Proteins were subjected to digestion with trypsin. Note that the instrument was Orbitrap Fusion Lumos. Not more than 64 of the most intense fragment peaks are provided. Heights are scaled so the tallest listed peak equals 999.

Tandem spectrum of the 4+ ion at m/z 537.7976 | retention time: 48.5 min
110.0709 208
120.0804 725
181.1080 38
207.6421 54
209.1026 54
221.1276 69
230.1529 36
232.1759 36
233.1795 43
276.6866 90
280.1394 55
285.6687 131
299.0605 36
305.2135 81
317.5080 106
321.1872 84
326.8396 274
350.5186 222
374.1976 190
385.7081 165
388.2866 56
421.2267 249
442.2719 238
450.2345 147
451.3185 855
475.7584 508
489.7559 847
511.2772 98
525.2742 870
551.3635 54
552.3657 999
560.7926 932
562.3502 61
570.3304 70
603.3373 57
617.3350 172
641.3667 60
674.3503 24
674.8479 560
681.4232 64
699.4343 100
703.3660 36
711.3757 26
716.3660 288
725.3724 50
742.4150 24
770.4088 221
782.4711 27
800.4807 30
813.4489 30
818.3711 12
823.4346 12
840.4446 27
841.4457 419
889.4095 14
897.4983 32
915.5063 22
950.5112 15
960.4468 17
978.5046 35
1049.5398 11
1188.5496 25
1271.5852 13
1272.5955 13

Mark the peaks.
m/z 451.3185: y1 +K[TMTpro]
m/z 552.3657: y2 +T
m/z 276.6866: y2 2+
m/z 699.4343: y3 +F
m/z 800.4807: y4 +T
m/z 915.5063: y5 +D
m/z 442.2719: b1 +[TMTpro]-H
m/z 570.3304: b2 +Q
m/z 285.6687: b2 2+
m/z 641.3667: b3 +A
m/z 321.1872: b3 2+
m/z 770.4088: b4 +E
m/z 385.7081: b4 2+
m/z 841.4457: b5 +A
m/z 421.2267: b5 2+
m/z 978.5046: b6 +H
m/z 489.7559: b6 2+
m/z 326.8396: b6 3+
m/z 1049.5398: b7 +A
m/z 525.2742: b7 2+
m/z 350.5186: b7 3+
m/z 560.7926: b8 2+ +A
m/z 374.1976: b8 3+
m/z 617.3350: b9 2+ +I
m/z 674.8479: b10 2+ +D
m/z 450.2345: b10 3+
m/z 725.3724: b11 2+ +T
m/z 681.4232: y3-H2O
m/z 782.4711: y4-H2O
m/z 897.4983: y5-H2O
m/z 823.4346: b5-H2O
m/z 716.3660: b11-H2O 2+
m/z 742.4150: a4
m/z 813.4489: a5
m/z 950.5112: a6
m/z 181.1080: internal-AH-CO
m/z 209.1026: internal-AH
m/z 280.1394: internal-AHA
m/z 110.0709: immonium H
m/z 120.0804: immonium F
m/z 305.2135: intact tag

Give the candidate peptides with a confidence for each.
[TMTpro]-HQAEAHAAIDTFTK[TMTpro]
P(correct): 0.99

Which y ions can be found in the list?
y1, y2, y3, y4 and y5.

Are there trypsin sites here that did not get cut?
Missed cleavages: none.

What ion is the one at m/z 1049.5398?
The signal at m/z 1049.5398 corresponds to b7, namely the first 7 residues (HQAEAHA), charge 1+.